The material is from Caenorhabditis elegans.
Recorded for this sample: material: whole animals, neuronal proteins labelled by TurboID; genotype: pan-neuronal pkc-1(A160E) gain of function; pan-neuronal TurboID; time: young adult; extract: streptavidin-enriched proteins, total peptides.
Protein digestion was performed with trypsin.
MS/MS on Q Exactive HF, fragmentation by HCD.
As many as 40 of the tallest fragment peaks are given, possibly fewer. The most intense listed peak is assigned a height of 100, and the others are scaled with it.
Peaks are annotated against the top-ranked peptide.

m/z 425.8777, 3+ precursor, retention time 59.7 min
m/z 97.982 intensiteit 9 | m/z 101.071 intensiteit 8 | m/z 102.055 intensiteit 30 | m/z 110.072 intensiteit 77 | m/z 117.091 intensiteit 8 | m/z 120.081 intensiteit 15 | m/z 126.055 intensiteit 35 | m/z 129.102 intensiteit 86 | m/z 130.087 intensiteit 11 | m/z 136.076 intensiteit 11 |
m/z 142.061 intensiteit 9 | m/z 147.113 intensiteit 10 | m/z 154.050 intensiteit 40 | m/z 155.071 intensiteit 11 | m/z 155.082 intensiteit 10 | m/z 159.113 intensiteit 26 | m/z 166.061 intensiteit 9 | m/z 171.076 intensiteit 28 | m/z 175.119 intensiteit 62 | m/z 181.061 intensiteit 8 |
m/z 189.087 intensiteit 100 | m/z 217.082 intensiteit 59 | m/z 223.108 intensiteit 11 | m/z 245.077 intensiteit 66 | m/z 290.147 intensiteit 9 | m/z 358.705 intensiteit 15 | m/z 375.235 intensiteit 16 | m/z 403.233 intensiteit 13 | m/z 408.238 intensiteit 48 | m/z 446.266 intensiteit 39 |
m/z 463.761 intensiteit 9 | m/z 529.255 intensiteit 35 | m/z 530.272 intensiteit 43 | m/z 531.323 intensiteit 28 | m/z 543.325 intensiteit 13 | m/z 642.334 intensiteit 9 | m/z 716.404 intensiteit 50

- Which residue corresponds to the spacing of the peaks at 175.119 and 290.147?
  The gap is 115.028, which matches aspartate (D), residue mass 115.027.

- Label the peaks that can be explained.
  y1 at 175.119; y2 at 290.147; y3 at 403.233; y4 at 531.323; y6 at 716.404; y6²⁺ at 358.705; y7²⁺ at 408.238; y9²⁺ at 530.272; b2 at 217.082; y8-H2O²⁺ at 463.761; a2 at 189.087; internal-ED at 245.077; Q immonium at 101.071; E immonium at 102.055

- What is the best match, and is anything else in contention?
  SEDEVGQKIDR [99%]